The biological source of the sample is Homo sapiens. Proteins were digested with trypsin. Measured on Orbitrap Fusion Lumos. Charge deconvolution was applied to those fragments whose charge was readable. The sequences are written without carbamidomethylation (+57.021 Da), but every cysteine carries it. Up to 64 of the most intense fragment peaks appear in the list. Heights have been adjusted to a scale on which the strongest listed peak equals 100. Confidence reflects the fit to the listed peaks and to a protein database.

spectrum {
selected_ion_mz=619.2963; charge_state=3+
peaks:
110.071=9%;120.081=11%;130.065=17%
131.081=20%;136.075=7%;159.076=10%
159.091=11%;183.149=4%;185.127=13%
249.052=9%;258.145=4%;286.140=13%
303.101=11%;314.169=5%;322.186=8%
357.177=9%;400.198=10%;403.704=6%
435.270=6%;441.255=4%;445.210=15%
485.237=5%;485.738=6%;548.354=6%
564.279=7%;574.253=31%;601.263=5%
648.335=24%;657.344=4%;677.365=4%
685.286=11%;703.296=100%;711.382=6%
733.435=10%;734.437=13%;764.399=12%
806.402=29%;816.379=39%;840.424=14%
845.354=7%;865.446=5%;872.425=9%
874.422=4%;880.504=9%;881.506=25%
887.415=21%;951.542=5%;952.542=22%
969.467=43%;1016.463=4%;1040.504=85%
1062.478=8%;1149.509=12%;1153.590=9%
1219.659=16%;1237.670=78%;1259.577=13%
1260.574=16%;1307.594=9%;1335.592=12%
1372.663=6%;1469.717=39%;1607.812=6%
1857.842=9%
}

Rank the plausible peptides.
* YVHPLTEEAIEEMER[Label:13C(6)15N(4)] (0.99)

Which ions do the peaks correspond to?
703.30 (y5), 1040.50 (b9), 969.47 (b8), 816.38 (y6), 574.25 (y4), 887.42 (y7), 445.21 (y3), 840.42 (b7), 185.13 (y1), 685.29 (y5-H2O), 400.20 (b3), 1153.59 (b10), 110.07 (immonium H), 136.08 (immonium Y), 485.74 (b8 2+ iso1), 711.38 (b6), 485.24 (b8 2+), 314.17 (y2), 1016.46 (y8)

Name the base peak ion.
Ion: y5. m/z: 703.296. Corresponds to the last 5 residues (EEMER), charge 1+.

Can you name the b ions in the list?
b3, b6, b7, b8, b9 and b10.

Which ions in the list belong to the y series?
y1, y2, y3, y4, y5, y6, y7 and y8.